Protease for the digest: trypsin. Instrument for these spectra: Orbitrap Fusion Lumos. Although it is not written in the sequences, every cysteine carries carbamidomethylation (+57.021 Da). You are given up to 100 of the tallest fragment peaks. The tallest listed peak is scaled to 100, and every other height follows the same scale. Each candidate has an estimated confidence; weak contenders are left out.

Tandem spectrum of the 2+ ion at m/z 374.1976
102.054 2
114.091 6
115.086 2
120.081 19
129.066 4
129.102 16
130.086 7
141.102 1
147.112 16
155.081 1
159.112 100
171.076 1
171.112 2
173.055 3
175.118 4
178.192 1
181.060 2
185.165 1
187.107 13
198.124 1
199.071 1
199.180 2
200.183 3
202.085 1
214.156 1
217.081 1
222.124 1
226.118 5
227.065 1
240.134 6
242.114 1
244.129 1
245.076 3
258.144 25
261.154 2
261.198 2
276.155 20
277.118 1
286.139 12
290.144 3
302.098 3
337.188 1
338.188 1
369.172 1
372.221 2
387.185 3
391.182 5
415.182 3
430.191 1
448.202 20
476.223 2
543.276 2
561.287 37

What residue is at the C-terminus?
K, that is, lysine.

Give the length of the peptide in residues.
Residue count: 7.

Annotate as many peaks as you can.
- 147.112: y1 +K
- 276.155: y2 +E
- 391.182: y3 +D
- 448.202: y4 +G
- 561.287: y5 +L
- 187.107: b2 +SV
- 129.102: y1-H2O
- 130.086: y1-NH3
- 258.144: y2-H2O
- 430.191: y4-H2O
- 543.276: y5-H2O
- 159.112: a2
- 171.112: int(LG)
- 173.055: int(GD)
- 217.081: int(DE-CO)
- 227.065: int(DE-H2O)
- 245.076: int(DE)
- 286.139: int(LGD)
- 302.098: int(GDE)
- 415.182: int(LGDE)
- 102.054: immonium E

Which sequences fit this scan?
SVLGDEK
Est. probability: 98%